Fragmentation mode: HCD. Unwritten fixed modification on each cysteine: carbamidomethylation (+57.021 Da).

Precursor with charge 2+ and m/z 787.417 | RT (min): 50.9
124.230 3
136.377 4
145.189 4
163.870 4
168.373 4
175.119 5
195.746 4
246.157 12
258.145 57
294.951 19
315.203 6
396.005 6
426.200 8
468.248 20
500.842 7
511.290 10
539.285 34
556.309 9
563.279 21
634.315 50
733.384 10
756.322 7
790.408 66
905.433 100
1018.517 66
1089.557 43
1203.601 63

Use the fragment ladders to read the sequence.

The uncharged mass of the precursor at m/z 787.417 (2+) is 1572.819 Da.

The y series goes from the C-terminus, and its starting value is water plus a proton (19.018):
y1 175.119: +156.101 = R
y2 246.157: +71.038 = A
y ion 563.279: +317.122 = a gap (could be M + W, in either order)
y ion 634.315: +71.036 = A
y ion 733.384: +99.069 = V
y ion 790.408: +57.024 = G
y ion 905.433: +115.025 = D
y ion 1018.517: +113.084 = L/I
y ion 1089.557: +71.040 = A
y ion 1203.601: +114.044 = N
Whole peptide (MH+) minus the last y ion: 370.23 = a gap, not read here

b-ion ladder, read starting at the N-terminus, from a single proton (1.007):
b ion 258.145: +257.138 = a gap (could be E + K, or R + T, in either order)
b ion 556.309: +298.164 = a gap, not read here

b 258.145 plus y 1203.601 differs from the neutral mass plus two protons by 113.09 = L/I

Sequence with mass gaps: [257.138 Da]LNALDGVA[317.122 Da]AR. L is written for L/I.

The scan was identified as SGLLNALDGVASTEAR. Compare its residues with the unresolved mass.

Gap 257.138 -> SGL (257.138)
Gap 317.122 -> STE (317.122)
The peptide's calculated mass is 1572.811 Da.

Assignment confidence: firm
Interpreted peaks: 175.12: y1 +R; 246.16: y2 +A; 563.28: y5 +STE; 634.32: y6 +A; 733.38: y7 +V; 790.41: y8 +G; 905.43: y9 +D; 1018.52: y10 +L; 1089.56: y11 +A; 1203.60: y12 +N; 258.15: b3 +SGL; 556.31: b6 +LNA; 468.25: b5-NH3; 539.29: b6-NH3